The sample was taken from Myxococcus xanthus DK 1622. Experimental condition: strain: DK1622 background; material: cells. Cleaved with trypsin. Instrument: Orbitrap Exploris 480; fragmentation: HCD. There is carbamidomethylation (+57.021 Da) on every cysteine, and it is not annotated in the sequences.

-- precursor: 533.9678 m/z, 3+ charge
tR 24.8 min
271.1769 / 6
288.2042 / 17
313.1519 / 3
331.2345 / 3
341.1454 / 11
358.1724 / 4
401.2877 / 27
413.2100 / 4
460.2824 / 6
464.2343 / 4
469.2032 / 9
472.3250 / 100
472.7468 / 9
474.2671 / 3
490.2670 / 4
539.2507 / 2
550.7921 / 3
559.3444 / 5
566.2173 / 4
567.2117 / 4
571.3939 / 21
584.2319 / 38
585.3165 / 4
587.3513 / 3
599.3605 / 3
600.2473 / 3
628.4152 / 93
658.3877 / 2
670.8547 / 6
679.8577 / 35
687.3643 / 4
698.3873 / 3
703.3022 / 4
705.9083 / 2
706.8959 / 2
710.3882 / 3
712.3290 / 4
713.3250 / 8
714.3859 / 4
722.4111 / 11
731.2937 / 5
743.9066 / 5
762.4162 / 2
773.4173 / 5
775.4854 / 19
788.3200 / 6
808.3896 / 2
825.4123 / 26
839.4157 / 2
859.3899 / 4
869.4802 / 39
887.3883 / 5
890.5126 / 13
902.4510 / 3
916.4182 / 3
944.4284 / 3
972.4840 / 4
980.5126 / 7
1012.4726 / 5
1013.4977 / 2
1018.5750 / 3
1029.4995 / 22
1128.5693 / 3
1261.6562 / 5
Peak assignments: y2-NH3 (271.18), y2 (288.20), int(PGGE) (341.15), y3 (401.29), b8 2+ (413.21), int(PGGEQ) (469.20), y4 (472.33), y5 (571.39), int(PGGEQD) (584.23), y6 (628.42), y13-H2O 2+ (670.85), y13 2+ (679.86), b7 (710.39), y14 2+ (743.91), y7 (775.49), b8-NH3 (808.39), b8 (825.41), y8 (890.51), b9 (972.48), b10-NH3 (1012.47), y9 (1018.58), b10 (1029.50), b11 (1128.57), y12 (1261.66)
Top candidate: LKPGGEQDFGVAIIR (confidence 0.99)
Formula: C72H118N20O21 | Calculated mass: 1598.8780 Da | Mass error: +2.2 ppm | Explained intensity: 71% | Bond coverage: 11 of 14 | Species: Myxococcus xanthus